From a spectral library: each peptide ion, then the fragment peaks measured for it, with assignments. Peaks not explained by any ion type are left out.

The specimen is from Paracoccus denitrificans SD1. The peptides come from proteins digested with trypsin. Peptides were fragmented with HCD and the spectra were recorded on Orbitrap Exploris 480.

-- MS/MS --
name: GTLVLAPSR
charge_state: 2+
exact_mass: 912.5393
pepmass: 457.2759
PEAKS
755.479 7 "y7"
642.393 29 "y6"
543.325 72 "y5"
430.241 37 "y4"
371.229 5 "b4"
359.203 19 "y3"
343.234 5 "a4"
342.179 8 "y3-NH3"
272.160 19 "b3"
254.150 47 "b3-H2O"
213.160 21 "internal-LV"
185.165 47 "internal-LV-CO"
175.119 14 "y1"
159.077 7 "b2"
131.082 6 "a2"
86.097 100 "imm L/I"
74.061 7 "imm T"
72.082 57 "imm V"
70.066 21 "imm P"
Assignment confidence: confident